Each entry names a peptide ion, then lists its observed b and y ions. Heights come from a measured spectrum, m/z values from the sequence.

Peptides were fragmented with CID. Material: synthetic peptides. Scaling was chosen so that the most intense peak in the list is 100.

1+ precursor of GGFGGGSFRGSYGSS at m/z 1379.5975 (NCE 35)
413.167	1	y4
433.183	1	b6
500.199	1	y5
520.215	1	b7
557.220	4	y6
667.283	8	b8
713.321	10	y7
823.385	87	b9
860.390	19	y8
880.406	15	b10
947.422	14	y9
967.438	15	b11
1004.443	16	y10
1061.465	23	y11
1118.486	20	y12
1130.501	15	b12
1187.523	21	b13
1265.555	35	y13
1274.555	100	b14
1322.576	13	y14

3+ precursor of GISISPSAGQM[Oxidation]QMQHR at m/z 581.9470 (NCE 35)
171.113	1	b2
175.119	1	y1
258.145	2	b3
286.142	1	y4 2+
312.178	1	y2
350.171	1	y5 2+
371.229	2	b4
440.236	3	y3
458.261	3	b5
487.718	1	y7 2+
516.229	1	y8 2+
595.264	1	y10 2+
642.346	1	b7
643.790	22	y11 2+
687.306	31	y12 2+
699.336	1	y5
713.383	1	b8
743.848	15	y13 2+
770.404	1	b9
785.361	1	b15 2+
787.364	100	y14 2+
846.371	1	y6
898.463	1	b10
974.430	1	y7
1031.451	1	y8

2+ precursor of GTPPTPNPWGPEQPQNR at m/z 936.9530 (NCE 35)
353.182	1	b4
417.220	1	y3
454.230	1	b5
463.228	1	y8 2+
514.273	4	y4
551.282	1	b6
556.268	1	y9 2+
604.794	1	y10 2+
642.332	2	y5
661.815	1	y11 2+
665.325	1	b7
710.342	4	y12 2+
760.866	1	y13 2+
762.378	1	b8
809.392	1	y14 2+
857.918	100	y15 2+
868.427	3	y7
908.442	2	y16 2+
925.449	3	y8
948.457	1	b9
1005.479	1	b10
1102.532	1	b11
1111.528	1	y9
1208.581	6	y10
1231.574	1	b12
1322.624	1	y11
1359.633	3	b13
1419.676	5	y12
1520.724	1	y13
1584.744	1	b15
1617.777	2	y14
1698.787	1	b16

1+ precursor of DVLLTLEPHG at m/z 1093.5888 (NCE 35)
310.151	43	y3
328.187	17	b3
439.194	37	y4
441.271	39	b4
542.318	33	b5
552.278	37	y5
653.325	98	y6
655.403	36	b6
766.409	100	y7
784.445	58	b7
879.493	18	y8
881.498	10	b8
978.562	18	y9
1018.557	15	b9

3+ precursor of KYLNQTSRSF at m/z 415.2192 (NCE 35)
166.086	4	y1
203.128	1	b3 2+
248.629	1	y4 2+
253.118	1	y2
260.150	1	b4 2+
292.166	1	b2
299.153	1	y5 2+
324.179	4	b5 2+
363.182	1	y6 2+
374.703	7	b6 2+
405.250	2	b3
409.219	100	y3
476.746	1	y8 2+
496.251	8	y4
496.270	8	b8 2+
519.293	1	b4
539.786	3	b9 2+
558.278	1	y9 2+
597.299	4	y5
647.351	1	b5
748.399	1	b6
839.401	1	y7
952.485	1	y8

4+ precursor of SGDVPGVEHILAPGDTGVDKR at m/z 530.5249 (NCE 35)
152.111	1	y2 2+
173.108	1	y4 3+
175.119	1	y1
192.115	1	y5 3+
225.798	1	y6 3+
259.158	1	y4 2+
260.088	8	b3
264.140	1	y7 3+
283.147	1	y8 3+
303.214	1	y2
315.498	1	y9 3+
338.193	2	y6 2+
339.177	1	y10 3+
359.156	7	b4
376.872	1	y11 3+
418.241	1	y3
424.217	1	y8 2+
456.209	2	b5
460.253	2	y13 3+
472.743	3	y9 2+
496.246	2	b10 2+
503.267	3	y14 3+
508.262	4	y10 2+
513.230	10	b6
517.309	2	y4
536.290	1	y15 3+
552.788	1	b11 2+
555.297	4	y16 3+
564.804	2	y11 2+
574.331	1	y5
587.648	100	y17 3+
612.299	1	b7
620.671	10	y18 3+
621.346	3	y12 2+
659.013	18	y19 3+
665.344	2	b14 2+
675.378	1	y6
678.020	2	y20 3+
689.875	1	y13 2+
722.857	1	b15 2+
741.341	1	b8
754.397	1	y14 2+
773.381	1	b16 2+
790.405	1	y7
801.892	1	b17 2+
832.442	1	y16 2+
847.427	1	y8
851.426	1	b18 2+
878.400	1	b9
880.968	1	y17 2+
930.502	1	y18 2+
944.480	1	y9
1015.517	1	y10
1104.568	1	b11
1175.605	1	b12

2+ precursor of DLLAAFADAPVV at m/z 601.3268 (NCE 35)
217.155	4	y2
229.118	5	b2
314.207	19	y3
342.202	35	b3
385.245	37	y4
413.239	14	b4
484.277	100	b5
500.271	32	y5
631.345	6	b6
702.382	3	b7
718.377	4	y7
789.414	6	y8
817.409	5	b8
860.451	69	y9
888.446	11	b9
973.535	2	y10
985.499	28	b10
1084.567	47	b11
1086.619	5	y11

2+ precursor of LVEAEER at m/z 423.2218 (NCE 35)
175.119	6	y1
213.160	34	b2
304.162	3	y2
317.146	2	y5 2+
342.202	8	b3
366.680	4	y6 2+
433.204	5	y3
504.241	17	y4
542.282	1	b5
633.284	100	y5
671.325	2	b6
732.352	4	y6

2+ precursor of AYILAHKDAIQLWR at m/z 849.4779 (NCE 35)
235.108	1	b2
348.192	14	b3
361.198	10	y2
399.237	1	b7 2+
451.248	4	y7 2+
461.276	10	b4
474.282	6	y3
515.296	3	y8 2+
532.313	12	b5
583.825	29	y9 2+
602.341	26	y4
619.344	21	y10 2+
669.372	33	b6
669.382	33	b12 2+
675.886	35	y11 2+
715.425	13	y5
732.428	23	y12 2+
762.422	2	b13 2+
786.462	55	y6
797.467	33	b7
813.959	14	y13 2+
901.489	93	y7
912.494	23	b8
983.531	9	b9
1029.584	81	y8
1096.615	18	b10
1166.643	100	y9
1224.674	9	b11
1237.680	45	y10
1337.758	6	b12
1350.764	14	y11
1463.848	1	y12
1523.837	16	b13

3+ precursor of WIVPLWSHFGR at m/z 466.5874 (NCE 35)
175.119	1	y1
190.108	1	y3 2+
232.140	1	y2
258.638	1	y4 2+
300.171	29	b2
302.154	6	y5 2+
379.209	3	y3
395.193	3	y6 2+
399.239	11	b3
451.735	29	y7 2+
496.292	1	b4
500.262	54	y8 2+
510.277	1	b8 2+
516.268	2	y4
549.796	100	y9 2+
603.300	3	y5
606.338	29	y10 2+
609.376	1	b5
612.322	1	b10 2+
789.379	1	y6
795.455	1	b6
882.487	1	b7
902.463	1	y7
999.516	1	y8

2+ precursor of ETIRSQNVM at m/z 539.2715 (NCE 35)
150.058	1	y1
231.098	1	b2
249.127	6	y2
294.161	1	b5 2+
344.182	1	b3
358.190	1	b6 2+
363.170	3	y3
415.212	9	b7 2+
424.226	3	y7 2+
464.746	100	b8 2+
491.228	2	y4
500.283	5	b4
578.260	4	y5
587.315	1	b5
715.373	5	b6
734.361	4	y6
829.416	9	b7
847.445	3	y7
928.485	15	b8
948.493	1	y8

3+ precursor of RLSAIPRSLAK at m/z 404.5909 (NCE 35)
147.113	6	y1
166.121	1	y3 2+
179.116	1	b3 2+
218.150	1	y2
270.192	1	b2
271.176	1	b5 2+
319.703	1	b6 2+
331.234	1	y3
336.214	3	y6 2+
357.224	1	b3
392.756	3	y7 2+
397.753	2	b7 2+
418.266	1	y4
428.262	13	b4
428.274	13	y8 2+
441.269	3	b8 2+
471.790	1	y9 2+
497.811	10	b9 2+
528.332	2	y10 2+
533.330	100	b10 2+
541.346	4	b5
574.367	1	y5
638.398	1	b6
671.420	7	y6
784.504	1	y7
794.500	1	b7
855.541	1	y8
881.532	1	b8
942.573	1	y9
994.616	1	b9
1055.657	1	y10
1065.653	1	b10

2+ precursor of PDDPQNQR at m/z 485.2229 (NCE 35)
175.119	7	y1
213.087	22	b2
273.143	2	y4 2+
303.178	11	y2
321.670	4	y5 2+
328.114	49	b3
379.183	20	y6 2+
417.220	23	y3
425.167	3	b4
545.279	9	y4
553.225	15	b5
642.332	100	y5
667.268	4	b6
757.359	57	y6
795.327	7	b7
872.386	18	y7